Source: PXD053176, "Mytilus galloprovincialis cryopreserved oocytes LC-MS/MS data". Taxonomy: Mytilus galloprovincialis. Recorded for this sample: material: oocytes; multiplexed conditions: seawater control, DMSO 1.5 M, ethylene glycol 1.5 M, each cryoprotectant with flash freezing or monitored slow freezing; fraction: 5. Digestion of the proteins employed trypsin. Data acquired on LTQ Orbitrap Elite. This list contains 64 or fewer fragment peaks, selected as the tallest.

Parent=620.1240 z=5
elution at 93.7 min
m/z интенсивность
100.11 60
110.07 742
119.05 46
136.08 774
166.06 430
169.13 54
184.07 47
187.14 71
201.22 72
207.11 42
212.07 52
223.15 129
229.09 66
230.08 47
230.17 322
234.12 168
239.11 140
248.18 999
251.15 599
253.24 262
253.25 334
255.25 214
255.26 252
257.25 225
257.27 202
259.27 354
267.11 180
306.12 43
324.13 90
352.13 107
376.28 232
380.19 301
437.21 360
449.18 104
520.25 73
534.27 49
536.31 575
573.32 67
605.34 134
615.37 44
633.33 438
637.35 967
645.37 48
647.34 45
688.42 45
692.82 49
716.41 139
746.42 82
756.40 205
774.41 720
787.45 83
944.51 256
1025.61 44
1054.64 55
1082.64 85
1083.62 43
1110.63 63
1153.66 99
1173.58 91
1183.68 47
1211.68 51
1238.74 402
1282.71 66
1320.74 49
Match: [+229.1629]-IHEGPVLTISNAAYNNNDGLHTC[+57.0215]K[+229.1629] (fairly high)
Elemental formula: C128[13C]8H216N36[15N]2O42S | Backbone bonds with an ion: 6 of 23 | Protein match: Hemicentin (MGAL_10B047027, A0A8B6FU41) | Protein's organism: Mytilus galloprovincialis | Order not shown by the fragments: I1-N16, N17-D18, G19-L20
Peak assignments:
| m/z | ion |
|---|---|
| 110.07 | Imm-H |
| 136.08 | Imm-Y |
| 230.17 | whole tag |
| 306.12 | HEG-H2O internal |
| 324.13 | HEG internal |
| 376.28 | y1 |
| 536.31 | y2 |
| 637.35 | y3 |
| 692.82 | y10-NH3(2+) |
| 756.40 | y4-H2O |
| 774.41 | y4 |
| 944.51 | y6 |
| 1173.58 | y8 |